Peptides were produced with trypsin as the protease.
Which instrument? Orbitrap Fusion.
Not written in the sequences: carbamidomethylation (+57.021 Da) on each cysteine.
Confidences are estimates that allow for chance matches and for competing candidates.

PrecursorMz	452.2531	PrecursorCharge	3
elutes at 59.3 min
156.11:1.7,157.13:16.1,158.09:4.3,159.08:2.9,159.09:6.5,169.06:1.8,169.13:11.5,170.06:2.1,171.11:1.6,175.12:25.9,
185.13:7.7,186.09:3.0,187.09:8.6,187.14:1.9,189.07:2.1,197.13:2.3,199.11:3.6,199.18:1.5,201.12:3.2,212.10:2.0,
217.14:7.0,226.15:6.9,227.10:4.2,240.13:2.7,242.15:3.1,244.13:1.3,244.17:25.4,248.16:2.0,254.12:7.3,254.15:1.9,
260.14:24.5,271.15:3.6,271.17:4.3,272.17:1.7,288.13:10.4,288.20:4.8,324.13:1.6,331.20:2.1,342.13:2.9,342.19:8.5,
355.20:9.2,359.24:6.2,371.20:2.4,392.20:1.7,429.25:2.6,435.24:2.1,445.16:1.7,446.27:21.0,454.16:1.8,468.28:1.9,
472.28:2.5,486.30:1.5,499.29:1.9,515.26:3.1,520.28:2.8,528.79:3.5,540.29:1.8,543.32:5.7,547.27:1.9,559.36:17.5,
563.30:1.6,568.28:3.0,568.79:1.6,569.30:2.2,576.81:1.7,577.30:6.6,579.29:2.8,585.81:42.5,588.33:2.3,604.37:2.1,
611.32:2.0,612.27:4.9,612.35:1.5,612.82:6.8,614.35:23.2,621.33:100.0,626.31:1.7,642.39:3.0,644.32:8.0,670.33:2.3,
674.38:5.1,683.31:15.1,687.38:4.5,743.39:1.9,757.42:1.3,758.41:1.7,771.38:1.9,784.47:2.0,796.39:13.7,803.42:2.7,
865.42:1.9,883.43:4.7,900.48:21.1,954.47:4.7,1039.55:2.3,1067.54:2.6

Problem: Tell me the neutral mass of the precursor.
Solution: Applying (m/z − 1.00728) × 3 yields 1353.737 Da.

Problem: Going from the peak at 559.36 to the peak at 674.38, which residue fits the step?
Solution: Delta = 115.02; match: aspartate (D) (residue mass 115.03).

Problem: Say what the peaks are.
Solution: y1 175.12, y2 288.20, y3 359.24, y4 446.27, y5 559.36, y6 674.38, y7 803.42, y8 900.48, y9(2+) 528.79, y10(2+) 585.81, y11(2+) 621.33, b2 185.13, b7 796.39, b10 1067.54, y1-17 158.09, y9-17 1039.55, y9-17(2+) 520.28, y10-18(2+) 576.81, y10-17(2+) 577.30, y11-17(2+) 612.82, a2 157.13, a3 271.17, internal SA 159.08, internal AN 186.09, internal PE-28 199.11, internal IS 201.12, internal PE 227.10, internal PED 342.13, internal ANR 342.19

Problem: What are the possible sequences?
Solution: {"IANRPEDISAIR": "confident, 99%"}

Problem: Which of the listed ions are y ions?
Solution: y1, y2, y3, y4, y5, y6, y7, y8, y9, y10 and y11.

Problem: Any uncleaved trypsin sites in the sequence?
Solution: No, none.